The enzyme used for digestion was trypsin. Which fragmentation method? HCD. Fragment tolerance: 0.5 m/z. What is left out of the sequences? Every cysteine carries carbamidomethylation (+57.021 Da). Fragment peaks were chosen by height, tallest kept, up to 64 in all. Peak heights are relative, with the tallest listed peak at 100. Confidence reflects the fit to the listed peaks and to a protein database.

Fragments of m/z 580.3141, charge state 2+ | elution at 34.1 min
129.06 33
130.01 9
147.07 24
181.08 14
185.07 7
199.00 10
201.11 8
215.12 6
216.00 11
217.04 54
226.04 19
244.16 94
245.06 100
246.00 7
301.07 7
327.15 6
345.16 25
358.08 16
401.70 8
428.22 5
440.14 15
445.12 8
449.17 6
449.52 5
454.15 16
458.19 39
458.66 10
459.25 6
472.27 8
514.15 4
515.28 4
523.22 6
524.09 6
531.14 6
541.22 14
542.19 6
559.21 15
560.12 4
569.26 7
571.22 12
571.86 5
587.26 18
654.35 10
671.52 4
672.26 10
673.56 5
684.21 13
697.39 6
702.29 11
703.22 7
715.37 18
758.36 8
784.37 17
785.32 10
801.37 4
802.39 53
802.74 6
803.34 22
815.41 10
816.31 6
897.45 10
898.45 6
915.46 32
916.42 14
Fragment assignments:
mz,ion
147.07,y1
244.16,y2
345.16,y3
458.19,y4
587.26,y5
715.37,y6
802.39,y7
401.70,y7++
915.46,y8
245.06,b2
358.08,b3
445.12,b4
702.29,b6
815.41,b7
916.42,b8
129.06,y1-H2O
226.04,y2-H2O
327.15,y3-H2O
440.14,y4-H2O
569.26,y5-H2O
697.39,y6-H2O
784.37,y7-H2O
897.45,y8-H2O
684.21,b6-H2O
217.04,a2
458.66,b8++ or y8++
571.22,p-H2O++
785.32,y7-H2O isotope
816.31,b7 isotope
Suggested sequence: DELSKELTPK - 0.99
Modified residues: none
Formula: C50H86N12O19
Matched intensity: 71%
Bonds covered: 8 of 9
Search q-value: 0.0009
Cleavage: one end was not made by the enzyme
Order taken from the database: D1-E2